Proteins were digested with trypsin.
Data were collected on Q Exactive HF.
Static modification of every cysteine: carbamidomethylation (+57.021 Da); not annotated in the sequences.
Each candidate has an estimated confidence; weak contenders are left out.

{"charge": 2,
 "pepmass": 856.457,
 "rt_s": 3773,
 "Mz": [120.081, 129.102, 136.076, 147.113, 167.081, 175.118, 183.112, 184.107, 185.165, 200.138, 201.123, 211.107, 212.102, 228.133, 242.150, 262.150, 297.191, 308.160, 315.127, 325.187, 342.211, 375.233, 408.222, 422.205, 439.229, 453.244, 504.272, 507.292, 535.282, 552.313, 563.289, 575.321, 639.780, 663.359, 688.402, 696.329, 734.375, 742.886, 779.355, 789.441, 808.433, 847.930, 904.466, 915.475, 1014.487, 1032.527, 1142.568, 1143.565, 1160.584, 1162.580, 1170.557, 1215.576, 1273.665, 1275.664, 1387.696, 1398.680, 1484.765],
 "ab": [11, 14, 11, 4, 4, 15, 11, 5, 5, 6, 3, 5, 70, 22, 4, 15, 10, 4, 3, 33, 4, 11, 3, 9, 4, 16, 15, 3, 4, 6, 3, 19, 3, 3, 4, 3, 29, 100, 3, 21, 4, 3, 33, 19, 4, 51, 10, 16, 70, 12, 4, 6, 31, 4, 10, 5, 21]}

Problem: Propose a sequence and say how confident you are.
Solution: {"LNPNIQQDTLAEISR": "99%"}

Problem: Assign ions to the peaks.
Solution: 175.12 y(1); 183.11 int IS-H2O; 184.11 int NP-CO; 200.14 a(2); 201.12 int IS; 211.11 b(2)-NH3; 212.10 int NP; 228.13 b(2); 242.15 int IQ; 262.15 y(2); 297.19 a(3); 308.16 b(3)-NH3; 325.19 b(3); 375.23 y(3); 422.21 b(4)-NH3; 439.23 b(4); 453.24 int PNIQ; 504.27 y(4); 535.28 b(5)-NH3; 552.31 b(5); 575.32 y(5); 688.40 y(6); 696.33 int PNIQQD; 734.38 y(13)-NH3++; 742.89 y(13)++; 789.44 y(7); 808.43 b(7); 847.93 parent-NH3++; 904.47 y(8); 1032.53 y(9); 1142.57 y(10)-H2O; 1143.57 y(10)-NH3; 1160.58 y(10); 1273.67 y(11); 1387.70 y(12); 1484.77 y(13)